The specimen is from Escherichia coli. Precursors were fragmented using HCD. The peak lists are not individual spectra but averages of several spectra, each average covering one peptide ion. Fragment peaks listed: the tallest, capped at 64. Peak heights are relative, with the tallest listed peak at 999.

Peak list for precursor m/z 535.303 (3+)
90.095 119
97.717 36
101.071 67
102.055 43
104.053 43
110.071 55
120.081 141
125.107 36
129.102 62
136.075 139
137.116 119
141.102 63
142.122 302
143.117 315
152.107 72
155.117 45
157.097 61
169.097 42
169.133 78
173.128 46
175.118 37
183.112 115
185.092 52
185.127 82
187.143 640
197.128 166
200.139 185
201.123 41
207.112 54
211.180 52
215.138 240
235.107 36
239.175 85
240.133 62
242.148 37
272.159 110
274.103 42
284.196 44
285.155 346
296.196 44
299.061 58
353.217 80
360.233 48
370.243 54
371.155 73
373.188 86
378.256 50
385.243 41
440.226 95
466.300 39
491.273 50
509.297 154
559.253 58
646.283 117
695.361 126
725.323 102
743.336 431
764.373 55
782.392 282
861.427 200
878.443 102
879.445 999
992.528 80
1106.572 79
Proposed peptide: ITIGLNLPSGEMGR(+10.01)K(+8.01) (confidence 99%)
Elemental formula: C56[13C]12H120N14[15N]6O21S; Monoisotopic mass: 1602.8882 Da; Bond coverage: 9 of 14; Organism: Escherichia coli
Assigned peaks: 378.256 (y(3)); 509.297 (y(4)); 695.361 (y(6)); 782.392 (y(7)); 879.445 (y(8)); 440.226 (y(8)++); 992.528 (y(9)); 1106.572 (y(10)); 215.138 (b(2)); 385.243 (b(4)); 137.116 (y(1)-H2O); 861.427 (y(8)-H2O); 197.128 (b(2)-H2O); 187.143 (a(2)); 157.097 (internal PS-CO); 185.092 (internal PS); 272.159 (internal TIG); 274.103 (internal SGE); 284.196 (internal IGL); 285.155 (internal GLN); 371.155 (internal PSGE); 102.055 (imm(E)); 104.053 (imm(M))